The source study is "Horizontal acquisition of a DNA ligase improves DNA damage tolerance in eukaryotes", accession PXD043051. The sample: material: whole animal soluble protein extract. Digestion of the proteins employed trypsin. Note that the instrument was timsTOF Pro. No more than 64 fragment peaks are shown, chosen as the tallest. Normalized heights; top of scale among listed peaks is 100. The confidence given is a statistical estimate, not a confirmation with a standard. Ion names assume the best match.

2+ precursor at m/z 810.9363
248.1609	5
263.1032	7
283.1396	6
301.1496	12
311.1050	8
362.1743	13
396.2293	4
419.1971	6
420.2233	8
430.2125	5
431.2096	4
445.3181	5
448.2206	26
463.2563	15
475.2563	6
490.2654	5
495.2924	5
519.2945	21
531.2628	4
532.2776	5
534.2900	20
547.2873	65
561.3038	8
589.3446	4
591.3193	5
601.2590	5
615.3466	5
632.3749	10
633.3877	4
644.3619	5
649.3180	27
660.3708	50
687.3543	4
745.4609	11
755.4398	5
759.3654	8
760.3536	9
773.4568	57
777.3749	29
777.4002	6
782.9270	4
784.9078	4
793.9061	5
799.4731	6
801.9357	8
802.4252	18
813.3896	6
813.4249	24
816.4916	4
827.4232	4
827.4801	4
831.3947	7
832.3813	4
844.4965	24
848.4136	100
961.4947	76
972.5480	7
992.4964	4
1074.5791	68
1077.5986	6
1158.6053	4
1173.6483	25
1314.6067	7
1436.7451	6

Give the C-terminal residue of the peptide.
K, that is, lysine.

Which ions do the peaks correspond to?
248.16: y(2)+; 463.26: y(4)+; 534.29: y(5)+; 649.32: y(6)+; 777.37: y(7)+; 848.41: y(8)+; 961.49: y(9)+; 1074.58: y(10)+; 1173.65: y(11)+; 301.15: b(3)+; 448.22: b(4)+; 547.29: b(5)+; 660.37: b(6)+; 773.46: b(7)+; 844.50: b(8)+; 972.55: b(9)+; 1158.61: b(11)+; 687.35: b(13)++; 759.37: y(7)-H2O+; 760.35: y(7)-NH3+; 831.39: y(8)-NH3+; 283.14: b(3)-H2O+; 430.21: b(4)-H2O+; 755.44: b(7)-H2O+; 420.22: a(4)+; 519.29: a(5)+; 632.37: a(6)+; 745.46: a(7)+; 801.94: precursor-H2O++; 802.43: precursor-NH3++; 263.10: int DF; 362.17: int DFV; 475.26: int DFVL; 490.27: int KDFV

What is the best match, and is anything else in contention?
{"GKDFVLLAQDANTTK": 0.99}

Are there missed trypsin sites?
1 missed: after K2.